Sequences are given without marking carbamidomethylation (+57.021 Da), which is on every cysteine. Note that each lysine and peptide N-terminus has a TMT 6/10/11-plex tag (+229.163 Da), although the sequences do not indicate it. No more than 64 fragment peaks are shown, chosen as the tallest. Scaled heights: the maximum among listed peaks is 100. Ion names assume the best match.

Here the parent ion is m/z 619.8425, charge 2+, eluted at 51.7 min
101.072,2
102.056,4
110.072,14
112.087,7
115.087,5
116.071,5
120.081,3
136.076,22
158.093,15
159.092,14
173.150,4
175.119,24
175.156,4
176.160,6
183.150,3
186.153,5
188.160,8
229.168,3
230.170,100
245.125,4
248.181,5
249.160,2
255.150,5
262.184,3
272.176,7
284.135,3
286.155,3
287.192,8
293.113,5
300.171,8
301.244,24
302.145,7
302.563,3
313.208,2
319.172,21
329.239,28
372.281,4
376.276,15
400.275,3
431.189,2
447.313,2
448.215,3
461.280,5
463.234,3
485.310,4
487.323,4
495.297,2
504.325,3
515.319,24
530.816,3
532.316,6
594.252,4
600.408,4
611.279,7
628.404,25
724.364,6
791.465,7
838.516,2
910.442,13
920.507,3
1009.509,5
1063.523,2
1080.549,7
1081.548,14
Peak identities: 102.056 is immonium E, 112.087 is immonium R-17, 136.076 is immonium Y, 158.093 is y1-17, 159.092 is immonium W, 175.119 is y1, 230.170 is whole tag, 245.125 is y2-17, 272.176 is int(WL-28), 293.113 is int(YE), 300.171 is int(WL), 301.244 is a1, 302.145 is y3-17, 319.172 is y3, 329.239 is b1, 431.189 is y4-17, 448.215 is y4, 463.234 is int(WLY), 487.323 is a2, 515.319 is b2, 594.252 is y5-17, 600.408 is a3, 611.279 is y5, 628.404 is b3, 724.364 is y6, 791.465 is b4, 910.442 is y7, 920.507 is b5
Rank 1: VWLYEGSR
Reliability: high
Calculated monoisotopic mass: 1237.6658 Da | Explained intensity: 70% | Bond coverage: 6 of 7 | Protein match: Carnitine O-palmitoyltransferase 1, muscle isoform (Cpt1b, Q924X2) | Position in protein: 346-353 | Protein's organism: Mus musculus

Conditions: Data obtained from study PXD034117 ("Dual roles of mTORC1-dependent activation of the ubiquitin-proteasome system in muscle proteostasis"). Species of origin: Mus musculus. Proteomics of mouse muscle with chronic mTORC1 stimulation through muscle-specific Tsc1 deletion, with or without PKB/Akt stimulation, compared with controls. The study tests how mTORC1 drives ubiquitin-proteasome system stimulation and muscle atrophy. Sample conditions: material: skeletal muscle. The digesting enzyme was trypsin. The measurements were made on Q Exactive HF.